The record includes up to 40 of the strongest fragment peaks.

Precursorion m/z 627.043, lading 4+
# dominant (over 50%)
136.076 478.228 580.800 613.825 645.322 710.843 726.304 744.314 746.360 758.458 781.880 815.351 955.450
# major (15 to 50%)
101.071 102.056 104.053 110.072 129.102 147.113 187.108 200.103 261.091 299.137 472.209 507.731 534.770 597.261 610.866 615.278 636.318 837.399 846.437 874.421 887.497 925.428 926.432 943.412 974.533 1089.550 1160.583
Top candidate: EEREAEAQAAMEAN[+0.9840]SEGSLTRPK
Match confidence: 0.98
Modified residues: deamidation on N14
Intensity explained: 70%
Bonds covered: 13 of 22
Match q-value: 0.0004
Source protein: Complexin-1 (Cplx1, P63040)
Peak assignments:
- 147.113: y_1
- 758.458: y_7
- 887.497: y_8
- 974.533: y_9
- 1089.550: y_10
- 1160.583: y_11
- 580.800: y_11^2+
- 645.322: y_12^2+
- 710.843: y_13^2+
- 746.360: y_14^2+
- 781.880: y_15^2+
- 615.278: b_5
- 744.314: b_6
- 815.351: b_7
- 943.412: b_8
- 472.209: b_8^2+
- 507.731: b_9^2+
- 129.102: y_1-H2O
- 636.318: y_12-H2O^2+
- 837.399: y_16-NH3^2+
- 597.261: b_5-H2O
- 299.137: b_5-H2O^2+
- 726.304: b_6-H2O
- 102.056: a_1
- 200.103: int(AQ)
- 261.091: int(ME)
- 101.071: immonium Q
- 104.053: immonium M

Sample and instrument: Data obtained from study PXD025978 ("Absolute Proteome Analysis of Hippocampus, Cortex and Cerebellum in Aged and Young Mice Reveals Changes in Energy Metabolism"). This one is from Mus musculus. Recorded for this sample: strain: C57BL/10J; extract: SDS lysate, MED FASP LysC and trypsin digest. Digestion of the proteins employed trypsin. Data were collected with HCD fragmentation on Q Exactive HF.